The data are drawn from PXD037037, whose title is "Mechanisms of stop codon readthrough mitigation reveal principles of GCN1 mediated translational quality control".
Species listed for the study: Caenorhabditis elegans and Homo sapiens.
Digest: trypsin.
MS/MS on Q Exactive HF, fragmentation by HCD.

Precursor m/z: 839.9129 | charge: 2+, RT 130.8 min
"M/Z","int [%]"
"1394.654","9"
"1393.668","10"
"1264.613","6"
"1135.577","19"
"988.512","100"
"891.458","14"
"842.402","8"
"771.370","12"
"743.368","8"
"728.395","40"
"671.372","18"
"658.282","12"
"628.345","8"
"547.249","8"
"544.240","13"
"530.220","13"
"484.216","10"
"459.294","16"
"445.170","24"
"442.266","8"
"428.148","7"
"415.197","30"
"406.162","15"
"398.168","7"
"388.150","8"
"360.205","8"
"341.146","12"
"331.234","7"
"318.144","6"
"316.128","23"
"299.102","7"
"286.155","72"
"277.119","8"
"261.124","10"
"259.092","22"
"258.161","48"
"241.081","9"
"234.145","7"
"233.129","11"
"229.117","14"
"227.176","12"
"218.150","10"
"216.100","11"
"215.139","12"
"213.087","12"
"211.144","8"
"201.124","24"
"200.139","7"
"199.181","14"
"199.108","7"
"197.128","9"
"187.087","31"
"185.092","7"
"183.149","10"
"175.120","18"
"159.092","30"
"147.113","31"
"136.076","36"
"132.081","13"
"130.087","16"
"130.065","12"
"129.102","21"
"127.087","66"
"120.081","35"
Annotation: 147.113 [y1 +K] | 218.150 [y2 +A] | 331.234 [y3 +L] | 459.294 [y4 +Q] | 671.372 [y6 +PD] | 728.395 [y7 +G] | 891.458 [y8 +Y] | 988.512 [y9 +P] | 1135.577 [y10 +F] | 1264.613 [y11 +E] | 1393.668 [y12 +E] | 286.155 [b2 +VW] | 415.197 [b3 +E] | 544.240 [b4 +E] | 129.102 [y1-H2O] | 130.087 [y1-NH3] | 200.139 [y2-H2O] | 201.124 [y2-NH3] | 442.266 [y4-NH3] | 258.161 [a2] | 185.092 [int(PD-CO)] | 213.087 [int(PD)] | 233.129 [int(PY-CO)] | 241.081 [int(EE-H2O)] | 259.092 [int(EE)] | 261.124 [int(PY)] | 277.119 [int(EF)] | 316.128 [int(WE)] | 318.144 [int(PYG)] | 341.146 [int(PDQ)] | 388.150 [int(EEF-H2O)] | 398.168 [int(GPDQ)] | 406.162 [int(EEF)] | 445.170 [int(WEE)] | 658.282 [int(PYGPDQ)] | 120.081 [Imm-F] | 136.076 [Imm-Y] | 159.092 [Imm-W]
Best candidate: VWEEFPYGPDQLAK
Estimated probability: 0.99
Modified residues: none | Molecular formula: C80H111N17O23 | Precursor error: +4.4 ppm | Matched intensity: 70% | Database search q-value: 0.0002 | Species: Caenorhabditis elegans | Measured neutral mass: 1677.811 Da | Stretches of unproven order: V1-W2, P9-D10